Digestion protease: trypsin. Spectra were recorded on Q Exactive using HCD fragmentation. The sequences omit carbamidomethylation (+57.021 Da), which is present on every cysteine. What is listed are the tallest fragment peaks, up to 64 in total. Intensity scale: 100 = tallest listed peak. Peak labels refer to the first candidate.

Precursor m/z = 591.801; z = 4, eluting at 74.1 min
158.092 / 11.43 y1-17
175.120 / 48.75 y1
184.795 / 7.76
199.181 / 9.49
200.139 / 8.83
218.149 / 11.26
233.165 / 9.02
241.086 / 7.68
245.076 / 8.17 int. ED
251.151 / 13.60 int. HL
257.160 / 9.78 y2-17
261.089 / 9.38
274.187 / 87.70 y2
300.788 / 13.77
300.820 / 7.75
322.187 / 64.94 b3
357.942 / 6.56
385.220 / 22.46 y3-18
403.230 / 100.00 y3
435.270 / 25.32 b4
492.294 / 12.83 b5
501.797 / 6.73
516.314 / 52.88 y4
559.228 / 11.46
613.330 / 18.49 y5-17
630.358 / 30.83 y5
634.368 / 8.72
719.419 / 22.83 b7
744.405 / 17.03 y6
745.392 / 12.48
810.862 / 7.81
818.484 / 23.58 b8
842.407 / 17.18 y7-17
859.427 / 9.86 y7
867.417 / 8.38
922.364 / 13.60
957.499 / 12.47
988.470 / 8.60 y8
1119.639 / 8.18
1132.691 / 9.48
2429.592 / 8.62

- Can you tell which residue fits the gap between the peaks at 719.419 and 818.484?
  The spacing of 99.065 matches valine (V), whose residue mass is 99.068.

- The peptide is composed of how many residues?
  It has 21 residues.

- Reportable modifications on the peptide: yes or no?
  The answer is no.

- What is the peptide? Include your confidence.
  {"LAHLGVQVKGEDEEDNNLEVR": 0.99}